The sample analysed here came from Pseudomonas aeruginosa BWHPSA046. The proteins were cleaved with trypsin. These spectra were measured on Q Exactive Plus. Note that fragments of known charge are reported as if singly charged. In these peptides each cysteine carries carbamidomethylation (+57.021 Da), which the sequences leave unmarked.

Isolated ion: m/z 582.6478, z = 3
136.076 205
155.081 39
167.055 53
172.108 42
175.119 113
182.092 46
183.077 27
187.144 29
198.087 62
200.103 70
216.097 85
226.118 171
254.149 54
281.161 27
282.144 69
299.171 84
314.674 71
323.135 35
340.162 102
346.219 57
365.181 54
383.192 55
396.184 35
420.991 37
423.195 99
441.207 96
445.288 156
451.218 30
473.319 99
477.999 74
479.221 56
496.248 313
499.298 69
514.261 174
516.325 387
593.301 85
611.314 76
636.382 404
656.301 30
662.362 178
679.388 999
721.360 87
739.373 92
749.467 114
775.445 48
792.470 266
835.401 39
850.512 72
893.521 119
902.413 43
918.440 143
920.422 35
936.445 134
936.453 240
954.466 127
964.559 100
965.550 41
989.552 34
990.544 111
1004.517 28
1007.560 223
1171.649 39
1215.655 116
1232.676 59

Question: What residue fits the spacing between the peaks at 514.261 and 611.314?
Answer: The step is 97.053; proline (P) has residue mass 97.053 and matches it.

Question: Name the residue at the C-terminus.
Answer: R = arginine.

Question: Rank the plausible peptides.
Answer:
1. QAVTNPQNTLYAVK(carb)R: 90%

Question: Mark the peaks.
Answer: 679.388 -> y5, 516.325 -> y4, 496.248 -> b5-18, 792.470 -> y6, 936.453 -> b9-18, 1007.560 -> y8, 136.076 -> imm Y, 662.362 -> y5-17, 514.261 -> b5, 226.118 -> PQ internal, 445.288 -> y3, 954.466 -> b9, 893.521 -> y7, 1215.655 -> y10-17, 175.119 -> y1, 990.544 -> y8-17, 340.162 -> NPQ internal, 441.207 -> TNPQ internal, 739.373 -> b7, 721.360 -> b7-18, 216.097 -> TN internal, 593.301 -> b6-18, 299.171 -> b3, 611.314 -> b6, 200.103 -> b2, 282.144 -> b3-17, 499.298 -> y4-17, 198.087 -> TN-18 internal, 1232.676 -> y10, 346.219 -> y2, 383.192 -> b4-17, 775.445 -> y6-17, 182.092 -> b2-18, 172.108 -> a2, 835.401 -> b8-18, 989.552 -> y8-18, 281.161 -> b3-18, 183.077 -> b2-17

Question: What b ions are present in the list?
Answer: b2, b3, b5, b6, b7 and b9.

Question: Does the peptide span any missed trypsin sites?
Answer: The peptide contains none.

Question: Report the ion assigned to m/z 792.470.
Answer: The annotation at m/z 792.470 is y6, which stands for the last 6 residues (LYAVKR), charge 1+.